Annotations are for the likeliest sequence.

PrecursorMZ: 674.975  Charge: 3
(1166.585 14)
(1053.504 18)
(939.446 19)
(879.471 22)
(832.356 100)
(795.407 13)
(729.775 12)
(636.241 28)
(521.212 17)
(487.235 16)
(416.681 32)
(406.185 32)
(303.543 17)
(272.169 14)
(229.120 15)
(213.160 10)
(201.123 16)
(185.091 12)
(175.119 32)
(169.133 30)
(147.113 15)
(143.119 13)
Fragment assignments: 832.356: y7; 416.681: y7^2; 175.119: y1; 406.185: y3; 636.241: y5; 521.212: y4; 201.123: a2; 229.120: b2
Best match: LDQDDALLGSYPVDDGC(pam)R (confidence 90%)
Theoretical neutral mass: 2021.9000 Da
Protein: Tubulin-folding cofactor B (TBCB, Q5E951)
Residues: 67-84
Precursor neutral mass: 2021.903 Da

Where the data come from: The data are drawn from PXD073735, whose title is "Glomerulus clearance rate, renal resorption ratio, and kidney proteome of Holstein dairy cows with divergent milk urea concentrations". This one is from Bos taurus. Recorded for this sample: strain: German Holstein; material: kidney cortex and medulla; medium: total mixed ration, 15% crude protein. The proteins had been digested by trypsin. Instrument used: Q Exactive HF.